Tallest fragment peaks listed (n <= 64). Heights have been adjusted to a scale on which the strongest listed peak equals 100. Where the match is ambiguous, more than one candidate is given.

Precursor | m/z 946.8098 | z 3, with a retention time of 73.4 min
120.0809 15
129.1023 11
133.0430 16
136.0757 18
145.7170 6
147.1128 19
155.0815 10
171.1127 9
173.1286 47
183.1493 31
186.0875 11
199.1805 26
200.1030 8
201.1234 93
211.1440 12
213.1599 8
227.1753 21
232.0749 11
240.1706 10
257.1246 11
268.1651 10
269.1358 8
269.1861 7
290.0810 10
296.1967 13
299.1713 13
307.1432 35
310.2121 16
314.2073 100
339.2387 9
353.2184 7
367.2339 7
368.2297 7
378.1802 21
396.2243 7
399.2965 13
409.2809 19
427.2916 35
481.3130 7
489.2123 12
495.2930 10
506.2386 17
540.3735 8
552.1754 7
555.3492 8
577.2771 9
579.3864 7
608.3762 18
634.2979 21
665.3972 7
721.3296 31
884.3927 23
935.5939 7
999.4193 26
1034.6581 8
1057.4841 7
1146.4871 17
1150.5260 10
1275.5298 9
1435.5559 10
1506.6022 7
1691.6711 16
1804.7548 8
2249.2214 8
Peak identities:
* 147.1128 = y(1) +K
* 307.1432 = y(2) +C[+57.0215]
* 378.1802 = y(3) +A
* 506.2386 = y(4) +Q
* 577.2771 = y(5) +A
* 634.2979 = y(6) +G
* 721.3296 = y(7) +S
* 884.3927 = y(8) +Y
* 999.4193 = y(9) +D
* 1146.4871 = y(10) +F
* 1275.5298 = y(11) +E
* 1435.5559 = y(12) +C[+57.0215]
* 1506.6022 = y(13) +A
* 1691.6711 = y(15) +GQ
* 1804.7548 = y(16) +I
* 1057.4841 = y(19)^2 +PIV
* 201.1234 = b(2) +SI
* 314.2073 = b(3) +L
* 427.2916 = b(4) +I
* 540.3735 = b(5) +L
* 935.5939 = b(10)
* 1034.6581 = b(11) +V
* 129.1023 = y(1)-H2O
* 489.2123 = y(4)-NH3
* 296.1967 = b(3)-H2O
* 409.2809 = b(4)-H2O
* 579.3864 = b(6)-H2O
* 173.1286 = a(2)
* 399.2965 = a(4)
* 155.0815 = int GP
* 171.1127 = int LG
* 183.1493 = int PI-CO
* 186.0875 = int GQ
* 199.1805 = int IL-CO
* 200.1030 = int QA
* 211.1440 = int PI
* 213.1599 = int IV
* 227.1753 = int IL
* 232.0749 = int AC[+57.0215]
* 257.1246 = int GQA
* 268.1651 = int GPI
* 290.0810 = int C[+57.0215]E
* 299.1713 = int IGQ
* 310.2121 = int PIV
* 367.2339 = int GPIV
* 552.1754 = int C[+57.0215]EFD
* 608.3762 = int PIVIGQ
* 120.0809 = Imm-F
* 133.0430 = Imm-C(cam)
* 136.0757 = Imm-Y
Peptide call: SILILGAGPIVIGQAC[+57.0215]EFDYSGAQAC[+57.0215]K
How sure: near certain
Lower-ranked matches: none
Modified residues: carbamidomethylation on C16 and carbamidomethylation on C26 | Calculated monoisotopic mass: 2837.4092 Da | Matched intensity: 90% | Bond coverage: 21 of 26 | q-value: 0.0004 | From protein: Carbamoyl phosphate synthase large chain (carB, P63737) | Protein positions: 9-35 | Species: Escherichia coli

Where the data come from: The sample was taken from Escherichia coli. Recorded for this sample: strain: K-12 BW25113; material: cell lysate (soluble high molecular weight proteome); treatment: crosslinked with disuccinimidyl suberate; extract: SEC fractions pooled, SCX and hSAX fractionation; fraction: SCX 18, hSAX 10. Digestion: trypsin. Instrument used: Q Exactive.